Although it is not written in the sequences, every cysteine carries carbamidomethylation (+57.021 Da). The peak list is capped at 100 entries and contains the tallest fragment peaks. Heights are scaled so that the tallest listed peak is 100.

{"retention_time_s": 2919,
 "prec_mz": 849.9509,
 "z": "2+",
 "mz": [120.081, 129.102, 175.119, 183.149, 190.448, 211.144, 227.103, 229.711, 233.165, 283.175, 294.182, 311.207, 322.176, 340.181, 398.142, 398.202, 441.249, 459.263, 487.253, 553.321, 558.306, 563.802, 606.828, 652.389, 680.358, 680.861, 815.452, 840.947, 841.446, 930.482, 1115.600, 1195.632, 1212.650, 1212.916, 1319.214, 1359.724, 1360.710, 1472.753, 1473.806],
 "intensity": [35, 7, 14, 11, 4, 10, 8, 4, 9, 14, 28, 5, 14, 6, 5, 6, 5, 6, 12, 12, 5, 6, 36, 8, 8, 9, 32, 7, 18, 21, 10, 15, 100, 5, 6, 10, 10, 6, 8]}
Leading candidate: EPLFPGKDYVHQLR
Confidence: very high, 99%
Molecular formula: C79H119N21O21 | Error: -1.0 ppm | Matched intensity: 80% | Measured neutral mass: 1697.887 Da | Order not shown by the fragments: E1-P2, G6-K7, H11-L13
Annotated peaks: y1 175.12; y4 553.32; y5 652.39; y6 815.45; y7 930.48; y9 1115.60; y9^2 558.31; y10 1212.65; y10^2 606.83; y11 1359.72; y11^2 680.36; b2 227.10; b3 340.18; b4 487.25; y10-NH3 1195.63; b3-H2O 322.18; a4 459.26; p-H2O^2 840.95; p-NH3^2 841.45; int(PL-CO) 183.15; int(PL) 211.14; int(PGK) 283.18; int(PGKD) 398.20; immonium F 120.08; y11^2 M+1 680.86

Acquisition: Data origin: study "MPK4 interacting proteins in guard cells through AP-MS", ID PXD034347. Origin (species): Arabidopsis thaliana. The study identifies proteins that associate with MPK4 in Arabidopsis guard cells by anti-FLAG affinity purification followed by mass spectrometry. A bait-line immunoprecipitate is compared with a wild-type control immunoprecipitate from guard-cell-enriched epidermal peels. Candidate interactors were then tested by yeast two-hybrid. The sample: treatment: bait: anti-FLAG immunoprecipitation; extract: anti-FLAG immunoprecipitate. Protease: trypsin. These are HCD spectra acquired on Q Exactive.